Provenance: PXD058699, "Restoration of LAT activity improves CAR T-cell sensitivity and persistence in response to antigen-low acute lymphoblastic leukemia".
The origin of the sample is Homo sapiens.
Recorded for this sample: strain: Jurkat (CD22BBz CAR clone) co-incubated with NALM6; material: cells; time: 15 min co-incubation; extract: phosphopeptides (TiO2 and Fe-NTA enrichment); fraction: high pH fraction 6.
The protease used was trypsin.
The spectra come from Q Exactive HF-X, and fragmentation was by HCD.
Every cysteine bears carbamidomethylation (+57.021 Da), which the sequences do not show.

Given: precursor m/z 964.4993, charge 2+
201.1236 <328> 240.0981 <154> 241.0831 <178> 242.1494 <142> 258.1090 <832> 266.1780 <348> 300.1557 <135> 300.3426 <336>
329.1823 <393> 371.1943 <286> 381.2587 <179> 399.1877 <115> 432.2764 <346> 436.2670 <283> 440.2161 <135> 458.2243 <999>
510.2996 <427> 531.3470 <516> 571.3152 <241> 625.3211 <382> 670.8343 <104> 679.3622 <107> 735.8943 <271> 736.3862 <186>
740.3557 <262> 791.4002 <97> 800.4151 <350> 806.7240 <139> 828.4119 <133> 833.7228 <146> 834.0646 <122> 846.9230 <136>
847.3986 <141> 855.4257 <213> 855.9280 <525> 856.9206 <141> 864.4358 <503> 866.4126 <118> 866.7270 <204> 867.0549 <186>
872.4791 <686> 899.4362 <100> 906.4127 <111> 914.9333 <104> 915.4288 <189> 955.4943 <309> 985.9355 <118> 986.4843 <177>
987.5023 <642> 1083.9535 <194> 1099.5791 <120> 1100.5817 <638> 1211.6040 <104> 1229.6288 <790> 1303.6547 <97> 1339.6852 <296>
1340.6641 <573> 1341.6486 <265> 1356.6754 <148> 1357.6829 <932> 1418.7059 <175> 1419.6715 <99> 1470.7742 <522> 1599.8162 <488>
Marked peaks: y3 381.2587, y4 510.2996, y5 625.3211, y6 740.3557, y7 872.4791, y8 987.5023, y9 1100.5817, y10 1229.6288, y11 1357.6829, y12 1470.7742, y12++ 735.8943, y13 1599.8162, y13++ 800.4151, y14++ 864.4358, b2 201.1236, b3 329.1823, b4 458.2243, b5 571.3152, b7 828.4119, b11 1303.6547, b12 1418.7059, y10-H2O 1211.6040, y11-H2O 1339.6852, y11-NH3 1340.6641, y11-NH3++ 670.8343, y13-H2O++ 791.4002, y14-H2O++ 855.4257, y14-NH3++ 855.9280, b4-H2O 440.2161, precursor-H2O++ 955.4943, int. QE-H2O 240.0981, int. IQ 242.1494, int. QE 258.1090, int. IQE 371.1943
Top candidate: SIQEIQELDK[Label:2H(4)]DDESLR[Label:13C(6)], 99%
Error: +3.2 ppm | Protein match: Rho GDP-dissociation inhibitor 1 (ARHGDIA, P52565) | Position in protein: 34-49 | Organism: Homo sapiens